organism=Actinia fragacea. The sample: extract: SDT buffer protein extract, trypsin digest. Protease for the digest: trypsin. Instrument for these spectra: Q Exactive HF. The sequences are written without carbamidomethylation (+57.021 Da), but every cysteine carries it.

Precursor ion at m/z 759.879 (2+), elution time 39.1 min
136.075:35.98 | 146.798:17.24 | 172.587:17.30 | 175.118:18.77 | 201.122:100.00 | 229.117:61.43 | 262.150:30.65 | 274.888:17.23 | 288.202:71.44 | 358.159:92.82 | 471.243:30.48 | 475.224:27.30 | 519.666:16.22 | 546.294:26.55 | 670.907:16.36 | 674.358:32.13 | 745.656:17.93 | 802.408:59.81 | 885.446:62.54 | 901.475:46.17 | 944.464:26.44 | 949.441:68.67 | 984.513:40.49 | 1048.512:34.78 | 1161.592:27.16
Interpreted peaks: y1 +R = 175.118, y2 +S = 262.150, y5 +ANV = 546.294, y6 +Q = 674.358, y7 +Q = 802.408, y8 +M(+15.99) = 949.441, y8^2 = 475.224, y9 +V = 1048.512, y10 +L = 1161.592, b2 +DI = 229.117, b3 +E = 358.159, b4 +L = 471.243, y8-64 = 885.446, y9-64 = 984.513, a2 = 201.122
Likeliest peptide: DIELVM(+15.99)QQANVSR (prob. 99%)
PTMs: oxidation on M6
Elemental formula: C62H107N19O23S
Theoretical neutral mass: 1517.7508 Da
Matched intensity: 72%
Bonds covered: 9 of 12
Precursor neutral mass: 1517.743 Da
Residues the ladder does not order: D1-I2, A9-V11